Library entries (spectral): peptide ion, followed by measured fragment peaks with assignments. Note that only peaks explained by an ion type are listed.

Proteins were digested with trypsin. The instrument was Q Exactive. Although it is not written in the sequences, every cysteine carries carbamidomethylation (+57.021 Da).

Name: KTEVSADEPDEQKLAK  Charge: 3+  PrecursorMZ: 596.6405
• 129.10,599 [y(1)-H2O]
• 130.09,203 [y(1)-NH3]
• 147.11,205 [y(1)]
• 185.09,49 [int(PD-CO)]
• 213.09,90 [int(PD)]
• 218.15,62 [y(2)]
• 231.10,120 [int(TE)]
• 245.08,101 [int(DE)]
• 274.10,47 [int(SAD)]
• 331.24,82 [y(3)]
• 458.26,84 [b(4)]
• 459.33,50 [y(4)]
• 470.19,66 [int(PDEQ)]
• 616.33,139 [b(6)]
• 698.42,65 [y(6)-H2O]
• 711.37,152 [int(PDEQKL)]
• 716.43,187 [y(6)]
• 731.36,368 [b(7)]
• 831.46,310 [y(7)]
• 860.40,91 [b(8)]
• 928.51,999 [y(8)]
Certainty: 0.99

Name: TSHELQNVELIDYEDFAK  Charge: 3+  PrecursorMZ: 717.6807
• 218.15,94 [y(2)]
• 229.12,93 [int(VE)]
• 251.10,115 [int(DY-CO)]
• 267.11,59 [int(HE)]
• 279.10,83 [int(DY)]
• 293.11,59 [int(YE)]
• 326.15,57 [b(3)]
• 365.22,228 [y(3)]
• 408.14,166 [int(DYE)]
• 455.19,267 [b(4)]
• 455.23,85 [b(8)^2+]
• 480.25,194 [y(4)]
• 523.17,163 [int(DYED)]
• 568.27,263 [b(5)]
• 609.29,193 [y(5)]
• 696.33,440 [b(6)]
• 772.35,506 [y(6)]
• 792.37,53 [b(7)-H2O]
• 793.35,327 [b(7)-NH3]
• 810.38,841 [b(7)]
• 881.45,129 [a(8)]
• 887.38,999 [y(7)]
• 892.42,67 [b(8)-NH3]
• 909.44,370 [b(8)]
• 1000.46,718 [y(8)]
• 1021.46,135 [b(9)-NH3]
• 1038.49,629 [b(9)]
• 1113.55,414 [y(9)]
• 1151.57,108 [b(10)]
• 1224.58,100 [y(10)-H2O]
• 1242.59,219 [y(10)]
Certainty: 0.99

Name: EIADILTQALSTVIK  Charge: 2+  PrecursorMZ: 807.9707
• 129.10,289 [y(1)-H2O]
• 147.11,134 [y(1)]
• 187.07,228 [int(AD)]
• 215.14,808 [a(2)]
• 225.12,232 [b(2)-H2O]
• 243.13,357 [b(2)]
• 260.20,180 [y(2)]
• 296.16,144 [b(3)-H2O]
• 300.16,284 [int(IAD)]
• 411.19,444 [b(4)-H2O]
• 429.20,526 [b(4)]
• 514.29,113 [a(5)]
• 524.27,95 [b(5)-H2O]
• 542.28,127 [b(5)]
• 547.35,272 [y(5)]
• 660.43,207 [y(6)]
• 731.47,414 [y(7)]
• 859.53,257 [y(8)]
• 960.57,999 [y(9)]
• 1073.66,960 [y(10)]
• 1372.80,85 [y(13)]
Certainty: 0.99

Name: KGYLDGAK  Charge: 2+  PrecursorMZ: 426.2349
• 101.11,32 [a(1)]
• 129.10,999 [y(1)-H2O]
• 130.09,404 [y(1)-NH3]
• 136.08,215 [Y immonium]
• 147.11,409 [y(1)]
• 169.10,88 [b(2)-NH3]
• 173.06,23 [int(DG)]
• 193.10,99 [int(GY-CO)]
• 218.15,76 [y(2)]
• 221.09,90 [int(GY)]
• 244.09,29 [int(DGA)]
• 275.17,436 [y(3)]
• 286.14,27 [int(LDG)]
• 331.18,26 [b(3)-H2O]
• 332.16,73 [b(3)-NH3]
• 334.17,23 [int(GYL)]
• 390.20,184 [y(4)]
• 503.28,143 [y(5)]
• 666.36,134 [y(6)]
• 705.36,35 [b(7)]
• 723.37,564 [y(7)]
• 851.46,54 [prec]
Certainty: 0.99

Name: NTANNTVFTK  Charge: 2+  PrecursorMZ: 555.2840
• 84.08,319 [K-NH3 immonium]
• 87.06,296 [a(1)]
• 120.08,947 [F immonium]
• 129.10,475 [y(1)-H2O]
• 130.09,190 [y(1)-NH3]
• 147.11,480 [y(1)]
• 188.10,679 [a(2)]
• 198.09,258 [b(2)-H2O]
• 199.07,224 [b(2)-NH3]
• 216.10,759 [b(2)]
• 248.16,449 [y(2)]
• 395.23,999 [y(3)]
• 494.30,283 [y(4)]
• 595.34,272 [y(5)]
• 709.39,344 [y(6)]
• 823.43,666 [y(7)]
• 894.47,672 [y(8)]
Certainty: 0.99

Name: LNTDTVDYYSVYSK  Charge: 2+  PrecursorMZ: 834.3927
• 129.10,546 [y(1)-H2O]
• 130.09,252 [y(1)-NH3]
• 136.08,643 [Y immonium]
• 147.11,389 [y(1)]
• 211.11,544 [b(2)-NH3]
• 228.13,999 [b(2)]
• 234.14,710 [y(2)]
• 300.12,491 [int(TDT-H2O)]
• 318.13,361 [int(TDT)]
• 396.15,339 [int(YYS-H2O)]
• 397.21,954 [y(3)]
• 414.16,214 [int(YYS)]
• 442.16,155 [int(DYY)]
• 496.27,308 [y(4)]
• 583.31,343 [y(5)]
• 746.37,177 [y(6)]
• 909.43,183 [y(7)]
• 1024.45,439 [y(8)]
Certainty: 0.99